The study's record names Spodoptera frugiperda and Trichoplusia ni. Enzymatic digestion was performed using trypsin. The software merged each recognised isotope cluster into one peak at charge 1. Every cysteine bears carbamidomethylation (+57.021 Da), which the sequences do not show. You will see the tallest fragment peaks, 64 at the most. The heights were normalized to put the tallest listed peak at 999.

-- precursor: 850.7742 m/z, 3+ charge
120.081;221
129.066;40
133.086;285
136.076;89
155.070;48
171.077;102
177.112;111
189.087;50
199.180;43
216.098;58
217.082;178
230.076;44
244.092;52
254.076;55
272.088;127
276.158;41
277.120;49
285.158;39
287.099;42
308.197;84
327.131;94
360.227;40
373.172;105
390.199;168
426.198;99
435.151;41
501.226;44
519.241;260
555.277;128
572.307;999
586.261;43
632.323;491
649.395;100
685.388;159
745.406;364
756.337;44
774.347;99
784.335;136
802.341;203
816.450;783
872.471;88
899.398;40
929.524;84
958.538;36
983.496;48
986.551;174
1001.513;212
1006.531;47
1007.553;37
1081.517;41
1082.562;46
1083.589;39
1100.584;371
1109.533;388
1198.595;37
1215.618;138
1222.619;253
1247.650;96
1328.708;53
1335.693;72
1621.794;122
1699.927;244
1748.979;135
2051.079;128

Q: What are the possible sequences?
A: TN(+0.98)FEATHPPILIDNGLAILENEK
Certainty: 95%

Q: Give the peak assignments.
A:
276.158 → y2
390.199 → y3
519.241 → y4
632.323 → y5
745.406 → y6
816.450 → y7
929.524 → y8
986.551 → y9
1100.584 → y10
1215.618 → y11
1328.708 → y12
1748.979 → y16
217.082 → b2
802.341 → b7
899.398 → b8
1109.533 → b10
555.277 → b10 2+
1222.619 → b11
1335.693 → b12
1621.794 → b15
373.172 → y3-NH3
501.226 → y4-H2O
1082.562 → y10-H2O
1083.589 → y10-NH3
1198.595 → y11-NH3
784.335 → b7-H2O
1007.553 → b19-H2O 2+
189.087 → a2
774.347 → a7
216.098 → int(EN-CO)
230.076 → int(DN)
244.092 → int(EN)
277.120 → int(FE)
285.158 → int(NGL)
287.099 → int(DNG)
308.197 → int(PPI)
649.395 → int(PPILID)
120.081 → immonium F

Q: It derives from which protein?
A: SFRICE_022416 (SFRICE_022416, A0A2H1WFI9, Spodoptera frugiperda), residues 89 to 111 (not unique: other genes encoding it, 2).

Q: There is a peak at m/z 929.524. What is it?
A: mz=929.524; ion=y8; description=the last 8 residues (LAILENEK), charge 1+